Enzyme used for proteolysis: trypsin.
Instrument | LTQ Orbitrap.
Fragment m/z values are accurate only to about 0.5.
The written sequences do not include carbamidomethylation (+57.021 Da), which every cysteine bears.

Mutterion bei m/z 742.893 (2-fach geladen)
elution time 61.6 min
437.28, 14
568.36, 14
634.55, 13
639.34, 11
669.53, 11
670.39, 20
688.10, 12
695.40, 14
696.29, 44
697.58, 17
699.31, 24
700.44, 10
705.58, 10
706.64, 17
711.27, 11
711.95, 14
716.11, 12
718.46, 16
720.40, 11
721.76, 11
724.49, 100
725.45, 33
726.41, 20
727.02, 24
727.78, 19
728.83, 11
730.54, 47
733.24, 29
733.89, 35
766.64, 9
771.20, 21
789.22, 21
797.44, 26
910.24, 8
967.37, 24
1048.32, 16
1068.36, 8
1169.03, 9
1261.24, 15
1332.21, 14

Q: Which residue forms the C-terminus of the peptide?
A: K (lysine).

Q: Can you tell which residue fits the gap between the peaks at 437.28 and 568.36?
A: A residue mass of 131.04, that of methionine (M), matches the observed gap of 131.08.

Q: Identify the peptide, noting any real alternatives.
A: {"DTVTTGLTGAMNVAK(+6)": "99%"}

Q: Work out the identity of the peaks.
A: 437.28 [y4] | 568.36 [y5] | 639.34 [y6] | 696.29 [y7] | 797.44 [y8] | 910.24 [y9] | 967.37 [y10] | 1068.36 [y11] | 688.10 [b7] | 789.22 [b8] | 1048.32 [b11] | 771.20 [b8-H2O] | 733.89 [p-H2O++]

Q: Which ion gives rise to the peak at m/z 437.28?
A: The annotation at m/z 437.28 is y4, which stands for the last 4 residues (NVAK), charge 1+.